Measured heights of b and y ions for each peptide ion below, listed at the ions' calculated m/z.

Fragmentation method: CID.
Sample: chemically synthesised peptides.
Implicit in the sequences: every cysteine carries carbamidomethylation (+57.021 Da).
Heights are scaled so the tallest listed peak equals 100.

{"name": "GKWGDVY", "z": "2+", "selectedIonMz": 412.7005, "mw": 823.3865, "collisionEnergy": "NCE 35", "mzs": [182.0812, 186.1237, 215.1159, 281.1496, 322.1635, 372.2030, 384.1898, 396.1765, 429.2245, 453.1980, 544.2514, 639.2773, 643.3198], "intensities": [60, 18, 2, 6, 4, 3, 2, 7, 7, 2, 7, 36, 100], "label": ["y1+", "b2+", "b4++", "y2+", "b6++", "b3+", "y6++", "y3+", "b4+", "y4+", "b5+", "y5+", "b6+"]}

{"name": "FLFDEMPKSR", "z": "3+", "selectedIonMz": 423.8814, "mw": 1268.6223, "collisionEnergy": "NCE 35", "mzs": [261.1598, 262.1510, 374.1945, 431.7080, 505.2422, 561.7842], "intensities": [9, 2, 3, 2, 100, 7], "label": ["b2+", "y2+", "y6++", "y7++", "y8++", "y9++"]}

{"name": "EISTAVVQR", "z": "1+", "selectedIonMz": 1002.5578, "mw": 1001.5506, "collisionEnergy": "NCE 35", "mzs": [303.1775, 402.2459, 501.3144, 502.2508, 572.3515, 601.3192, 673.3992, 700.3876, 760.4312, 828.4462, 873.5153], "intensities": [2, 5, 4, 6, 8, 11, 7, 4, 8, 1, 100], "label": ["y2+", "y3+", "y4+", "b5+", "y5+", "b6+", "y6+", "b7+", "y7+", "b8+", "y8+"]}

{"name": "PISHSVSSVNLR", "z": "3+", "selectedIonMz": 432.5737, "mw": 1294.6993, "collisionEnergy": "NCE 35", "mzs": [175.1190, 211.1441, 218.1212, 251.1608, 261.6372, 288.2030, 294.6768, 298.1761, 311.1714, 338.1928, 354.6874, 387.7271, 398.2034, 402.2459, 501.3144, 504.7591, 522.2671, 543.2885, 588.3464, 599.8306, 621.3355, 675.3784, 708.3675, 774.4468, 795.3995, 861.4789], "intensities": [3, 5, 5, 3, 19, 26, 3, 3, 42, 6, 18, 2, 6, 29, 18, 19, 11, 23, 26, 18, 3, 100, 3, 6, 3, 3], "label": ["y1+", "b2+", "b4++", "y4++", "b5++", "y2+", "y5++", "b3+", "b6++", "y6++", "b7++", "y7++", "b8++", "y3+", "y4+", "b10++", "b5+", "y10++", "y5+", "y11++", "b6+", "y6+", "b7+", "y7+", "b8+", "y8+"]}

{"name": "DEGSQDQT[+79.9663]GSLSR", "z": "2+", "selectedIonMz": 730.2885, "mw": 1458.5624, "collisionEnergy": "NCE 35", "mzs": [245.0768, 262.1510, 302.0983, 375.2350, 389.1303, 462.2671, 517.1889, 519.2885, 536.2270, 579.7430, 608.2537, 632.2158, 672.7750, 700.3026, 760.2744, 828.3611, 941.2884, 943.3881, 998.3099, 1071.4467, 1085.3419, 1158.4786, 1198.4260, 1215.5001, 1285.4580], "intensities": [10, 29, 14, 37, 13, 14, 12, 47, 8, 15, 100, 19, 81, 34, 7, 10, 4, 61, 3, 6, 7, 9, 8, 9, 5], "label": ["b2+", "y2+", "b3+", "y3+", "b4+", "y4+", "b5+", "y5+", "y9++", "y10++", "y11++", "b6+", "y12++", "y6+", "b7+", "y7+", "b8+", "y8+", "b9+", "y9+", "b10+", "y10+", "b11+", "y11+", "b12+"]}

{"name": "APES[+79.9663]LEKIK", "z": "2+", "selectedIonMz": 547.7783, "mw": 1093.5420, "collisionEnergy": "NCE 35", "mzs": [169.0972, 259.1708, 260.1969, 298.1397, 315.7129, 388.2918, 399.2121, 418.1835, 463.7334, 465.1381, 474.7255, 512.2598, 517.3344, 578.2222, 630.4185, 707.2648, 797.4169, 835.3597, 926.4594, 948.4438, 1023.5122], "intensities": [12, 3, 16, 20, 4, 25, 2, 12, 82, 10, 4, 100, 36, 3, 13, 19, 18, 10, 6, 24, 1], "label": ["b2+", "y4++", "y2+", "b3+", "y5++", "y3+", "y6++", "b7++", "y7++", "b4+", "b8++", "y8++", "y4+", "b5+", "y5+", "b6+", "y6+", "b7+", "y7+", "b8+", "y8+"]}

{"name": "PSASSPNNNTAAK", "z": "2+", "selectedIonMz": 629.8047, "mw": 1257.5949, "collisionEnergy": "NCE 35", "mzs": [185.0921, 218.1499, 256.1292, 289.1870, 343.1612, 366.6854, 390.2347, 415.2118, 430.1932, 502.2438, 504.2776, 527.2460, 537.7623, 581.2784, 618.3206, 641.2889, 732.3635, 755.3318, 829.4163, 916.4483, 970.4225, 1003.4803, 1041.4596, 1074.5175, 1112.4967, 1161.5494], "intensities": [4, 20, 18, 9, 25, 2, 9, 20, 46, 1, 76, 10, 9, 6, 13, 1, 5, 3, 100, 26, 3, 36, 3, 25, 9, 16], "label": ["b2+", "y2+", "b3+", "y3+", "b4+", "y7++", "y4+", "y8++", "b5+", "y10++", "y5+", "b6+", "y11++", "y12++", "y6+", "b7+", "y7+", "b8+", "y8+", "y9+", "b10+", "y10+", "b11+", "y11+", "b12+", "y12+"]}